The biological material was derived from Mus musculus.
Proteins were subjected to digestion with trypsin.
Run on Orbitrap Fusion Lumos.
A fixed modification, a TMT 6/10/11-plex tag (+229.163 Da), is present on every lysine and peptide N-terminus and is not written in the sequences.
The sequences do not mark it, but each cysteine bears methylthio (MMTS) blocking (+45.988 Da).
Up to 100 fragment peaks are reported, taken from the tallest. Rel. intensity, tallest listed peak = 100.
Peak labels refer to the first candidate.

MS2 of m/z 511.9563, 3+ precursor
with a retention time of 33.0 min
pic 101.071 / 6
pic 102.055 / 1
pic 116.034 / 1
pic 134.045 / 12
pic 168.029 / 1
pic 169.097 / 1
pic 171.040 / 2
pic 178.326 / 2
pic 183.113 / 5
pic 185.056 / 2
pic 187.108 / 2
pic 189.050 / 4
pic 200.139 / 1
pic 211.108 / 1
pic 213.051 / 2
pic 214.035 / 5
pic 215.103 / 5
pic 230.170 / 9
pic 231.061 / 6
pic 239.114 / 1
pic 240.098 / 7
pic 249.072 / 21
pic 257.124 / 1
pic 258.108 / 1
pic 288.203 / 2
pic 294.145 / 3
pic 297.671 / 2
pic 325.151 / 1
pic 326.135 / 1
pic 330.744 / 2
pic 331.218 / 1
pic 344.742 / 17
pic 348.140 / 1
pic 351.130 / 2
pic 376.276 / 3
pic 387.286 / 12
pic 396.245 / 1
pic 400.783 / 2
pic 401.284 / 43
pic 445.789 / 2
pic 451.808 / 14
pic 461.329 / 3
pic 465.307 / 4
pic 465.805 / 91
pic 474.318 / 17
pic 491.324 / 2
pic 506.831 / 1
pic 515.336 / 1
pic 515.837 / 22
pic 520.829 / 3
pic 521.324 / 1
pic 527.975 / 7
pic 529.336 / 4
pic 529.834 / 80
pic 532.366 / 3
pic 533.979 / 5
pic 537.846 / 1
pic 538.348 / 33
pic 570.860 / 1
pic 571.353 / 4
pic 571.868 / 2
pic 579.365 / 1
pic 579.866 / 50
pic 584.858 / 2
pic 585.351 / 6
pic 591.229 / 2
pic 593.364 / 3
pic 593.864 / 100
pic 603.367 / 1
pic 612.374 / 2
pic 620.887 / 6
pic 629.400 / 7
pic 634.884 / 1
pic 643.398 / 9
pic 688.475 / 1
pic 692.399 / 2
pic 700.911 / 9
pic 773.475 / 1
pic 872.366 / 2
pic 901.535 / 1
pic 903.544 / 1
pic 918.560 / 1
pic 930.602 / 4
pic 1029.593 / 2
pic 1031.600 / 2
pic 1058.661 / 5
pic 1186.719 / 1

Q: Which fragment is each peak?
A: 134.045 = y1, 249.072 = y2, 348.140 = y3, 331.218 = b1, 688.475 = b2, 344.742 = b2++, 401.284 = b3++, 930.602 = b4, 465.805 = b4++, 1058.661 = b5, 529.834 = b5++, 1186.719 = b6, 593.864 = b6++, 643.398 = b7++, 700.911 = b8++, 116.034 = y1-H2O, 231.061 = y2-H2O, 520.829 = b5-H2O++, 521.324 = b5-NH3++, 584.858 = b6-H2O++, 585.351 = b6-NH3++, 634.884 = b7-NH3++, 692.399 = b8-NH3++, 187.108 = VD-CO internal, 215.103 = VD internal, 240.098 = EQ-H2O internal, 257.124 = QQ internal, 258.108 = EQ internal, 101.071 = Imm-Q, 102.055 = Imm-E, 230.170 = whole tag

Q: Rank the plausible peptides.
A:
1. TKLEQQVDD | firm